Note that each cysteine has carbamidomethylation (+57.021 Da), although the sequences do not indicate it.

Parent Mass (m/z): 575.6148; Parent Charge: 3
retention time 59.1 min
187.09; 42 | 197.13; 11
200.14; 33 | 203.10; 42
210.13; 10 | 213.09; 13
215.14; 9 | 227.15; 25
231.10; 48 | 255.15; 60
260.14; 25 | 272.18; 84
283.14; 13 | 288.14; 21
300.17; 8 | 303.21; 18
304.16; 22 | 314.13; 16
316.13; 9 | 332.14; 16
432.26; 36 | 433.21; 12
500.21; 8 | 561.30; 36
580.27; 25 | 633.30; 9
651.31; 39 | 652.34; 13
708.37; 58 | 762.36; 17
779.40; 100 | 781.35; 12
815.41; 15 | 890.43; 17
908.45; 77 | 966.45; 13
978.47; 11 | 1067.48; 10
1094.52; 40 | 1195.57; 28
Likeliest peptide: WITETWEAFEERK
Estimated confidence: 0.99
Modified residues: none
Formula: C80H113N19O24
Matched intensity: 66%
Bonds covered: 9 of 12
Source protein: Uncharacterized protein (LMXM_24_2330, E9AX79)
Protein positions: 56-68
Precursor neutral mass: 1723.823 Da
Fragment annotation: 197.13 = internal IT-H2O, 203.10 = internal TE-CO, 213.09 = internal TE-H2O, 215.14 = internal IT, 231.10 = internal TE, 260.14 = internal TW-CO, 272.18 = a2, 288.14 = internal TW, 300.17 = b2, 303.21 = y2, 314.13 = internal TET-H2O, 316.13 = internal WE, 332.14 = internal TET, 432.26 = y3, 561.30 = y4, 708.37 = y5, 779.40 = y6, 781.35 = b12-NH3++, 890.43 = y7-H2O, 908.45 = y7, 1094.52 = y8, 1195.57 = y9

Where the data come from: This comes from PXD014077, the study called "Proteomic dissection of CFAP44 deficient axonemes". Organism: Leishmania mexicana MHOM/GT/2001/U1103. Conditions of this sample: strain: MHOM/GT/2001/U1103 Cas9 T7; material: flagellar skeletons (axonemes) of promastigotes; genotype: parental (Cas9 T7); extract: detergent- and salt-insoluble flagellar skeleton fraction. Enzyme used for proteolysis: trypsin. Mass spectrometer Q Exactive, fragmentation HCD.